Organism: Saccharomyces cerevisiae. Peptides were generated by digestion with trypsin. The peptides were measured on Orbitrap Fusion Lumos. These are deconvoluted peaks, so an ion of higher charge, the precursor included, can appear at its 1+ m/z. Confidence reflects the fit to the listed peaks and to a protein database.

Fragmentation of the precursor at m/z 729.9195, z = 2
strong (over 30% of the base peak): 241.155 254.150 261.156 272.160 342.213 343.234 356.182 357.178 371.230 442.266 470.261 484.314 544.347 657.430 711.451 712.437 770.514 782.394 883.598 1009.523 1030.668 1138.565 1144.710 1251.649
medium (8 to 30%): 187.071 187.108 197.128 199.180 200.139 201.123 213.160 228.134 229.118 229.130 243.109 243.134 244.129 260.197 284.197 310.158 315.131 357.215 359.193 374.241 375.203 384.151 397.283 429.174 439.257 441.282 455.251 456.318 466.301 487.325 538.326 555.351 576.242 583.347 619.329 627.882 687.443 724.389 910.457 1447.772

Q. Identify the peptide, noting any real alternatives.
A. DAQNFLLLGLLNK, probability 0.99

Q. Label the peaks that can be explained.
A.
ion	m/z
y2+ +NK	261.16
y3+ +L	374.24
y4+ +L	487.33
y5+ +G	544.35
y6+ +L	657.43
y7+ +L	770.51
y8+ +L	883.60
y9+ +F	1030.67
y10+ +N	1144.71
b2+ +DA	187.07
b3+ +Q	315.13
b4+ +N	429.17
b5+ +F	576.24
y2-NH3+	244.13
y3-NH3+	357.22
int(LLG)	284.20
int(NFL)	375.20
int(LLLG)	397.28

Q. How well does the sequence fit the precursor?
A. Using the theoretical m/z of 729.9194, one obtains an error of +0.2 ppm.

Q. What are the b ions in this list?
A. b2, b3, b4 and b5.

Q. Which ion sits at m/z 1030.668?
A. The signal at m/z 1030.668 corresponds to y9+, namely the last 9 residues (FLLLGLLNK), charge 1+.

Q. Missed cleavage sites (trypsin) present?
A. No, none.